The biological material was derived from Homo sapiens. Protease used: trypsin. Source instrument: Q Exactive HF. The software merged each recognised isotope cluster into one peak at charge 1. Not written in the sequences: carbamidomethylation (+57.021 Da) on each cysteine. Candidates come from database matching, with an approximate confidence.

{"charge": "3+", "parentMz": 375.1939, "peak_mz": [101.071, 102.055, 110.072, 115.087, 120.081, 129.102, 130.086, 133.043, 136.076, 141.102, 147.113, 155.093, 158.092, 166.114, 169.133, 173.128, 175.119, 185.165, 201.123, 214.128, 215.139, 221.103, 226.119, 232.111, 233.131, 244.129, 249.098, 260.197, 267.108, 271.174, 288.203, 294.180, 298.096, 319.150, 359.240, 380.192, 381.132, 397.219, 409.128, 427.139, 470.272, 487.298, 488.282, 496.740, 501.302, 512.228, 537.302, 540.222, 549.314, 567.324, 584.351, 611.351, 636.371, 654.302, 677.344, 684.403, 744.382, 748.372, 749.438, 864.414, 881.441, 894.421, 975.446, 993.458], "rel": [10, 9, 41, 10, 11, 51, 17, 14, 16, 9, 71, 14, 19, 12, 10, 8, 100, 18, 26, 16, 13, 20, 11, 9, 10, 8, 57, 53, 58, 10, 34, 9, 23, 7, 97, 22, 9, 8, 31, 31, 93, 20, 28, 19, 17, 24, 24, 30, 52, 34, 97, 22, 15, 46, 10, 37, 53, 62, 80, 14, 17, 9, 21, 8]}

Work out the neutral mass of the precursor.
From (m/z − 1.00728) × 3 we get 1122.560 Da.

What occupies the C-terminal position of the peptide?
It is arginine (R).

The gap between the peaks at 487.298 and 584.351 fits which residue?
Peak-to-peak difference 97.053; matches proline (P), residue mass 97.053.

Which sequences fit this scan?
LEHCPQALR
Estimated confidence: high

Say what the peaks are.
y1	175.119
y2	288.203
y3	359.240
y4	487.298
y5	584.351
y6	744.382
y7	881.441
b3	380.192
b4	540.222
y1-17	158.092
y2-17	271.174
y4-17	470.272
y5-17	567.324
y7-17	864.414
y8-17	993.458
y8-18^2	496.740
a2	215.139
a4	512.228
int EHC-18	409.128
int EHC	427.139
immonium Q	101.071
immonium E	102.055
immonium H	110.072
immonium C(cam)	133.043